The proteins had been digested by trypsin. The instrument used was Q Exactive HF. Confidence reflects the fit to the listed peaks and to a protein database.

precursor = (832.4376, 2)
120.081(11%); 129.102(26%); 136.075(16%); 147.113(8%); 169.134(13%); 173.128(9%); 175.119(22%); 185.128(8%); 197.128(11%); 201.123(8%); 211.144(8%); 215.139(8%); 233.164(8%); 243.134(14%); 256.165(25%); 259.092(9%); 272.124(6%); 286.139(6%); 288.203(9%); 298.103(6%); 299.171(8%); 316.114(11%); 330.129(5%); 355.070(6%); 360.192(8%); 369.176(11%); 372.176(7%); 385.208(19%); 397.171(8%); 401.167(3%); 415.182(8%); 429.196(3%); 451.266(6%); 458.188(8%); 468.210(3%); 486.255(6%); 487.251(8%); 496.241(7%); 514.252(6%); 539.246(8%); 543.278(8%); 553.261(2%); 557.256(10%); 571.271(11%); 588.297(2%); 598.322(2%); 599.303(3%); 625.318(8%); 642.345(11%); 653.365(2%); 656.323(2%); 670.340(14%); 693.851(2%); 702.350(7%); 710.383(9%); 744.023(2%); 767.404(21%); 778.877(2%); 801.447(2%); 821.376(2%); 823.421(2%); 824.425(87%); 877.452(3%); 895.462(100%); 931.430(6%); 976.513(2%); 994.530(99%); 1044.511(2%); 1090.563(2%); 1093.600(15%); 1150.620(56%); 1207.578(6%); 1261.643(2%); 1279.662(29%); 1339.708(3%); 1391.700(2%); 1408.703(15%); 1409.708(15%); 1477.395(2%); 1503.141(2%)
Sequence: AAIEEGVVAGGGTTYIR, 0.99
Modified residues: none
Calculated monoisotopic mass: 1662.8577 Da
Precursor error: +1.8 ppm
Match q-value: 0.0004
Peak labels: 895.462 (y9) | 994.530 (y10) | 824.425 (y8) | 1150.620 (y12) | 1279.662 (y13) | 256.165 (b3) | 175.119 (y1) | 767.404 (y7) | 385.208 (b4) | 136.075 (Imm-Y) | 1093.600 (y11) | 1409.708 (y14 M+1) | 1408.703 (y14) | 243.134 (internal IE) | 670.340 (b7) | 571.271 (b6) | 316.114 (internal EEG) | 642.345 (a7) | 259.092 (internal EE) | 288.203 (y2) | 710.383 (y6) | 415.182 (internal EEGV) | 185.128 (internal AI) | 215.139 (internal IE-CO) | 543.278 (a6) | 372.176 (internal IEE) | 496.241 (b5-H2O) | 451.266 (y3) | 486.255 (a5) | 514.252 (b5) | 286.139 (internal EGV) | 298.103 (internal EEG-H2O) | 877.452 (y9-H2O) | 429.196 (internal IEEG) | 553.261 (b6-H2O) | 1261.643 (y13-H2O) | 976.513 (y10-H2O) | 653.365 (y5)